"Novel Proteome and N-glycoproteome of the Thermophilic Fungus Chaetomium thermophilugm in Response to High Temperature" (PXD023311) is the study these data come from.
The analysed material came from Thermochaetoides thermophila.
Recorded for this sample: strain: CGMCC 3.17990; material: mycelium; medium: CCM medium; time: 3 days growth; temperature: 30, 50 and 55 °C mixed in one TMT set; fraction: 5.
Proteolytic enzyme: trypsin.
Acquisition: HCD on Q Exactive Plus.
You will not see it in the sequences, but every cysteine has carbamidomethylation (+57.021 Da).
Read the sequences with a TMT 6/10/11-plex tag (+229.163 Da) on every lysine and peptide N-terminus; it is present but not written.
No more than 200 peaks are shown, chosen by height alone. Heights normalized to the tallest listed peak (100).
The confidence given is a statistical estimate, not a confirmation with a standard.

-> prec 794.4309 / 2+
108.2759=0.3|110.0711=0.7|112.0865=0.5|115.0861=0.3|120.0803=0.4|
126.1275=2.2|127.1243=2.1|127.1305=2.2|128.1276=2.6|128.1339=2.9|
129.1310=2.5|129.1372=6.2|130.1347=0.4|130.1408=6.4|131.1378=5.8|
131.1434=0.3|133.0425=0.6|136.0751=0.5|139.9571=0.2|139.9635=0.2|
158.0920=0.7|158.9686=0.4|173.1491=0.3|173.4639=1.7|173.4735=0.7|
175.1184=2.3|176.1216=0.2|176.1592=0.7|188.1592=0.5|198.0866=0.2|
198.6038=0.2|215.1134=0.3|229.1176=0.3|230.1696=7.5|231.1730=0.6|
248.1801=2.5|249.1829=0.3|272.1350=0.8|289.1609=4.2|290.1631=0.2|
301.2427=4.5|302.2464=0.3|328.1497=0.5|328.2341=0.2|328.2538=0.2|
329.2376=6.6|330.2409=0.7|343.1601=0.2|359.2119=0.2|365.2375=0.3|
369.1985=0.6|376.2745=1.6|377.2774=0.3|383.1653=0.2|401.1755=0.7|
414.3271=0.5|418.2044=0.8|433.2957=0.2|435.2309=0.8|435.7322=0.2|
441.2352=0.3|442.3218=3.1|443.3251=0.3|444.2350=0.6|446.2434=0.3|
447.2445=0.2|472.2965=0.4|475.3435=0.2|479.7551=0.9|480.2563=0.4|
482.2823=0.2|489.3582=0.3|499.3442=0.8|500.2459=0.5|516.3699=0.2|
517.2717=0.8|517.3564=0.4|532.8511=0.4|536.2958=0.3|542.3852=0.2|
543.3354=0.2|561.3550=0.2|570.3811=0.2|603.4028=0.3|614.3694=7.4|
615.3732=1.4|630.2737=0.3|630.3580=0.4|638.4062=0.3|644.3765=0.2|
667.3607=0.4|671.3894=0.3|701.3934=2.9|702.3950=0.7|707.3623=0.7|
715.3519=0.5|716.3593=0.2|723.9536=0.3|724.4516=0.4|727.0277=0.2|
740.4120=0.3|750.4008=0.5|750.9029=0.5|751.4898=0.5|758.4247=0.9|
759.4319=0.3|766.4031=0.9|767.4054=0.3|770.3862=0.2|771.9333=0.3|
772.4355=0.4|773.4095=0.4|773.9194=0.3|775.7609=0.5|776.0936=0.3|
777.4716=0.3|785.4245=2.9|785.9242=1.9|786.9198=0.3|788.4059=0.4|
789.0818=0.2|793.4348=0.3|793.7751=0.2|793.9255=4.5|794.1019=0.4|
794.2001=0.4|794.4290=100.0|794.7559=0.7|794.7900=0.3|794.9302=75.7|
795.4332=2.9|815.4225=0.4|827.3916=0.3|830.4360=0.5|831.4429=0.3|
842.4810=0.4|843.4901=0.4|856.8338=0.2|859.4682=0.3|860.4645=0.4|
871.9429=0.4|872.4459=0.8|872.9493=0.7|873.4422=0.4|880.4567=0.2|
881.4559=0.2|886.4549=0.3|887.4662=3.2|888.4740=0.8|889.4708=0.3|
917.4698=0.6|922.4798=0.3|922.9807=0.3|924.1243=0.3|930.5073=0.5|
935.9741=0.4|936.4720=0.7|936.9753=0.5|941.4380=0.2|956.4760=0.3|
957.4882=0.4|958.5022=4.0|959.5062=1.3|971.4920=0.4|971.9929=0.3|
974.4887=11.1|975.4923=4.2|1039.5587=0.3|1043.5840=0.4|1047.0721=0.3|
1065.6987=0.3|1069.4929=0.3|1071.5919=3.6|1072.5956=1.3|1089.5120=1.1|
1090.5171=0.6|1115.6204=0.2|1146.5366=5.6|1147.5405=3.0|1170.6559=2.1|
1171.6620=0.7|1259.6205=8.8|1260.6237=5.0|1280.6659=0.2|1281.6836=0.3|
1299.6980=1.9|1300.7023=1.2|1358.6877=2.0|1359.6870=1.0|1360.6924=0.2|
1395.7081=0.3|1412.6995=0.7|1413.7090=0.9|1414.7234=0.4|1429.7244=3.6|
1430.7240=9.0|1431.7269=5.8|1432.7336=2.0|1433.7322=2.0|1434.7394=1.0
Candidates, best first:
  VLGDGSEALVEGGR [99%]
Modifications: only the fixed ones
Molecular formula: C64[13C]4H115N18[15N]O24
Monoisotopic mass: 1586.8467 Da
Precursor error: +0.4 ppm
Explained intensity: 81%
Bonds covered: 12 of 13
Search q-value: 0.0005
Organism: Chaetomium thermophilum
Ions assigned: y1 175.1184 | y3 289.1609 | y4 418.2044 | y5 517.2717 | y6 630.3580 | y7 701.3934 | y8 830.4360 | y9 917.4698 | y10 974.4887 | y11 1089.5120 | y12 1146.5366 | y13 1259.6205 | b1 329.2376 | b2 442.3218 | b3 499.3442 | b4 614.3694 | b5 671.3894 | b6 758.4247 | b7 887.4662 | b8 958.5022 | b9 1071.5919 | b10 1170.6559 | b11 1299.6980 | y1-NH3 158.0920 | y2-NH3 215.1134 | y3-NH3 272.1350 | y4-NH3 401.1755 | y5-NH3 500.2459 | y10-H2O 956.4760 | b6-H2O 740.4120 | b11-H2O 1281.6836 | a1 301.2427 | a2 414.3271 | a7 859.4682 | a8 930.5073 | precursor-H2O^2 785.4245 | precursor^2 794.4290 | int(VE) 229.1176 | int(LGDG) 343.1601 | imm. R-NH3 112.0865 | intact tag 230.1696 | reporter 126.1275 | reporter 127.1243 | reporter 127.1305 | reporter 128.1276 | reporter 128.1339 | reporter 129.1310 | reporter 129.1372 | reporter 130.1347 | reporter 130.1408 | reporter 131.1378 | reporter 131.1434 | y1+i 176.1216 | intact tag+i 231.1730 | y3+i 290.1631 | a1+i 302.2464 | b1+i 330.2409 | b2+i 443.3251 | b4+i 615.3732 | y7+i 702.3950 | b6+i 759.4319 | precursor-H2O^2+i 785.9242 | precursor^2+i 794.9302 | precursor^2+2i 795.4332 | y8+i 831.4429 | b7+i 888.4740 | b7+2i 889.4708 | b8+i 959.5062 | y10+i 975.4923 | b9+i 1072.5956 | y11+i 1090.5171 | y12+i 1147.5405 | b10+i 1171.6620 | y13+i 1260.6237 | b11+i 1300.7023